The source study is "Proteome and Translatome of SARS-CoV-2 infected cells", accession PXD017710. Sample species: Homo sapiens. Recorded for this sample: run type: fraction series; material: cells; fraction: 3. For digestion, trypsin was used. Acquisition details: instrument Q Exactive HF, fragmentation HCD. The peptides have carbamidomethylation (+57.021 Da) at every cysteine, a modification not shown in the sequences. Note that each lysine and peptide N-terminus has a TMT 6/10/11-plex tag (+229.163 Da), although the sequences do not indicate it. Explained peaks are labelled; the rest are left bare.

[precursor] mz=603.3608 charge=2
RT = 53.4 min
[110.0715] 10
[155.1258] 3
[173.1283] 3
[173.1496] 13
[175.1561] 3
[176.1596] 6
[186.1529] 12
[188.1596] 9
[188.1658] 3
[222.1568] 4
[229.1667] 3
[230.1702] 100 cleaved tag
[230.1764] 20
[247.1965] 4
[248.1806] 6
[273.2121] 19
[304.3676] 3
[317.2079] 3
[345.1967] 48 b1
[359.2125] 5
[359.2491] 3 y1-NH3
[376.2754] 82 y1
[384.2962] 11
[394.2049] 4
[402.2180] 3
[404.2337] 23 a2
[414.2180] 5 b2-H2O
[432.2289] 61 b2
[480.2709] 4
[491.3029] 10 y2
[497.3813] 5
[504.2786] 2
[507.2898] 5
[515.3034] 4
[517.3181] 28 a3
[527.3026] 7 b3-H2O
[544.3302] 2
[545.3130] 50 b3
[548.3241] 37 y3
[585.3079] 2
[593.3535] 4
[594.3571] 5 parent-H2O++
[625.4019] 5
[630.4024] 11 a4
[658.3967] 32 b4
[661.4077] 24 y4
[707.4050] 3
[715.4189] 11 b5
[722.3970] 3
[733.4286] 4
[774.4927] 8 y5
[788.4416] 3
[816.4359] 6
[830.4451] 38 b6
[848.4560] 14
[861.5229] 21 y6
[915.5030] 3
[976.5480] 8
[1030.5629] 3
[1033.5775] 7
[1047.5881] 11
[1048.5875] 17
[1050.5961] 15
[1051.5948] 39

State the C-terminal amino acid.
That is lysine (K).

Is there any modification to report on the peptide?
No, there is none to report.

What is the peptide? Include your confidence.
DSLLGDK (probable)

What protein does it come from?
DNA replication licensing factor MCM7 (MCM7, P33993), residues 642 to 648; number of other genes with the same peptide: 1.

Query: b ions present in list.
b1, b2, b3, b4, b5 and b6.

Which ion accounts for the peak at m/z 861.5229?
What appears at m/z 861.5229 is y6, namely the last 6 residues (SLLGDK), charge 1+.

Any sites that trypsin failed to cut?
No missed cleavages.